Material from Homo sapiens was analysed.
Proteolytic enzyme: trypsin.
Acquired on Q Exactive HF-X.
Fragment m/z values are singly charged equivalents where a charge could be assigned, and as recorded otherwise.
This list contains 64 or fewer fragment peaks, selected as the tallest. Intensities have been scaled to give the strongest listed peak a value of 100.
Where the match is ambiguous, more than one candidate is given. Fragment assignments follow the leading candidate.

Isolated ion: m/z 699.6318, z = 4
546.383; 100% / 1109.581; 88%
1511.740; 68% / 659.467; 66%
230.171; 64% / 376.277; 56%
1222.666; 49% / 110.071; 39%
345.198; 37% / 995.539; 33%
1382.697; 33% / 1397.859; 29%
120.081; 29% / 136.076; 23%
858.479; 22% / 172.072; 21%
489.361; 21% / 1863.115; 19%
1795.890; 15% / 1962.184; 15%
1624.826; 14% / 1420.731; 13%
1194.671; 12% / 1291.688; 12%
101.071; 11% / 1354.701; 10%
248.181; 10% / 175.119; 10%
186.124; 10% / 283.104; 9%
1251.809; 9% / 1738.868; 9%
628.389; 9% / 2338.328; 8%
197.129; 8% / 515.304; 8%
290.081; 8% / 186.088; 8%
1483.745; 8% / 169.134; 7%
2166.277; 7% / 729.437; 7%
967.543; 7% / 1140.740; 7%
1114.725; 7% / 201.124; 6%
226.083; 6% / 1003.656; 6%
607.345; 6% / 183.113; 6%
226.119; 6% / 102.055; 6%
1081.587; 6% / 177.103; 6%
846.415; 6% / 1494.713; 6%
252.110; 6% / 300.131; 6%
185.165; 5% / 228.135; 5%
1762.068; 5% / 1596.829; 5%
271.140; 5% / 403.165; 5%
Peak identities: 546.383 -> y3; 1109.581 -> b8; 1511.740 -> b11; 659.467 -> y4; 230.171 -> cleaved tag; 376.277 -> y1; 1222.666 -> b9; 110.071 -> immonium H; 345.198 -> b1; 995.539 -> b7; 1382.697 -> b10; 858.479 -> b6; 172.072 -> internal NG; 489.361 -> y2; 1795.890 -> b14; 1624.826 -> b12; 1194.671 -> a9; 101.071 -> immonium Q; 1354.701 -> a10; 1738.868 -> b13; 628.389 -> b4; 515.304 -> b3; 290.081 -> internal C[+57.0215]E; 186.088 -> internal GQ; 1483.745 -> a11; 729.437 -> b5; 967.543 -> a7; 102.055 -> immonium E; 1081.587 -> a8; 1494.713 -> b11-NH3; 252.110 -> internal HN; 300.131 -> internal NGQ; 228.135 -> internal NI; 1596.829 -> a12; 403.165 -> internal IC[+57.0215]E
Shortlist:
* [+229.1629]-N[+0.9840]GLLTEHNIC[+57.0215]EINGQNVIGLK[+229.1629] | 0.99
Formula: C115[13C]8H205N31[15N]2O38S | Intensity explained: 74% | Bonds covered: 17 of 20 | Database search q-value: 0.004 | Protein match: Syntenin-1 (SDCBP, O00560) | Taxon: Homo sapiens | Neutral mass: 2794.498 Da